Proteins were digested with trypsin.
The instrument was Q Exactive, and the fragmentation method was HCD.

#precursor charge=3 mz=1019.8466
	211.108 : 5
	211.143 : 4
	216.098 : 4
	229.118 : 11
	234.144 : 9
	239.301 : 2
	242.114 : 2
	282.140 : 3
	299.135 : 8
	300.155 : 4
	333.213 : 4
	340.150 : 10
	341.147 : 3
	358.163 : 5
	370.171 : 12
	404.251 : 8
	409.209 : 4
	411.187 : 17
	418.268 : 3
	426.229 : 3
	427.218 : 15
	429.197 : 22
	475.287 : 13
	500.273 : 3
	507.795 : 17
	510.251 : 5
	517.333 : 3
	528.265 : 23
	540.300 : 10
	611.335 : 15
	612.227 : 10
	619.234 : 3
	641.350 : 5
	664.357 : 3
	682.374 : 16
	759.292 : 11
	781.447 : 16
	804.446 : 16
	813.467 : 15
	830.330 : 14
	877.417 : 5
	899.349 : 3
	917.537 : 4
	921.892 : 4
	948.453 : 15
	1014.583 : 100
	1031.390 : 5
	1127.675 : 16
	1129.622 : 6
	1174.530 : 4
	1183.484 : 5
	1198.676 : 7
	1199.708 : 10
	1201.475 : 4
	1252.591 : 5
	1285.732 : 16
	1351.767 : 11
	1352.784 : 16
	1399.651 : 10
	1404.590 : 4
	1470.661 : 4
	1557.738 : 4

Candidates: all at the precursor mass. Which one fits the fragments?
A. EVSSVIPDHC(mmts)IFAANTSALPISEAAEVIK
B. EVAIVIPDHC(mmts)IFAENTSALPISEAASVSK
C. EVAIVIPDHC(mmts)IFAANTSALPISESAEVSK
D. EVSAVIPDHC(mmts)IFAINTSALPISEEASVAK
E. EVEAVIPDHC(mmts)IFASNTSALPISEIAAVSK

EVEAVIPDHC(mmts)IFASNTSALPISEIAAVSK, option E. How many b and y ions match? 2 for A, 4 for B, 4 for C, 3 for D and 18 for E.

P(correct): 99%
Interpreted peaks: 234.144 -> y2, 333.213 -> y3, 404.251 -> y4, 475.287 -> y5, 804.446 -> y8, 917.537 -> y9, 1014.583 -> y10, 507.795 -> y10 2+, 1127.675 -> y11, 1285.732 -> y13, 229.118 -> b2, 358.163 -> b3, 429.197 -> b4, 528.265 -> b5, 641.350 -> b6, 1252.591 -> b11, 1399.651 -> b12, 1470.661 -> b13, 211.108 -> b2-H2O, 340.150 -> b3-H2O, 411.187 -> b4-H2O, 510.251 -> b5-H2O, 921.892 -> b17-NH3 2+, 500.273 -> a5, 211.143 -> internal IP, 216.098 -> internal NT, 300.155 -> internal VEA, 427.218 -> internal PISE, 540.300 -> internal PISEI, 612.227 -> internal PDHC(mmts)I, 759.292 -> internal PDHC(mmts)IF